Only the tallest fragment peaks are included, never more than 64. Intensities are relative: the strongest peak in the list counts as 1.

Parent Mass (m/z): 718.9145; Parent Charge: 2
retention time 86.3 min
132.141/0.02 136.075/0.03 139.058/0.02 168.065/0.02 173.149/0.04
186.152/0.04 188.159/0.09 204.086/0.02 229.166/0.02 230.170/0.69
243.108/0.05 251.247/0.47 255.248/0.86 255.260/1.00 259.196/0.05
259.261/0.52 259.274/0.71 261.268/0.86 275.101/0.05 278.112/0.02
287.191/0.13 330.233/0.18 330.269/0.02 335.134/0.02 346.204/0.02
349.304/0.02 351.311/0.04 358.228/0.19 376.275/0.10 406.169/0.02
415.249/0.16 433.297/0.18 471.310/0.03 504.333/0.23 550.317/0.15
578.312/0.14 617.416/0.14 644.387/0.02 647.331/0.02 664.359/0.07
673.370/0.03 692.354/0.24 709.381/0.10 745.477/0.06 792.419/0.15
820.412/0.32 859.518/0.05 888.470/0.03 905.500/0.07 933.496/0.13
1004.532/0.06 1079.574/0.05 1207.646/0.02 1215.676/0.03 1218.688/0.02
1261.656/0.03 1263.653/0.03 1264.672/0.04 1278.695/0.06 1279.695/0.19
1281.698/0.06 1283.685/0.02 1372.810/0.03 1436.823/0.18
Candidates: {"[TMT6plex]-GAGYNQLAGK[TMT6plex]": "99%"}
Modified residues: a TMT 6/10/11-plex tag on the N-terminus and a TMT 6/10/11-plex tag on K10
Elemental formula: C58[13C]8H107N15[15N]2O18
Precursor error: -3.1 ppm
Bonds covered: 9 of 9
From protein: Cytochrome b5 heme-binding domain-containing protein (MGAL_10B090606, A0A8B6EGJ7)
Location: 81-90
Marked peaks:
mz,ion
230.170,intact tag
820.412,b6
692.354,b5
504.333,y3
358.228,b2
1436.823,parent
433.297,y2
330.233,a2
415.249,b3
792.419,a6
550.317,a4
617.416,y4
578.312,b4
933.496,b7
287.191,b1
376.275,y1
664.359,a5
905.500,a7
1004.532,b8
745.477,y5
859.518,y6
259.196,a1
136.075,Imm-Y
406.169,YNQ internal
335.134,GYN internal

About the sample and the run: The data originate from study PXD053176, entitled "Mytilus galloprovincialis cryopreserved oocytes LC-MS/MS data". The analysed material came from Mytilus galloprovincialis. Experimental condition: material: oocytes; multiplexed conditions: seawater control, DMSO 1.5 M, ethylene glycol 1.5 M, each cryoprotectant with flash freezing or monitored slow freezing; fraction: 5. Digestion was done with trypsin. What were the spectra measured on? LTQ Orbitrap Elite.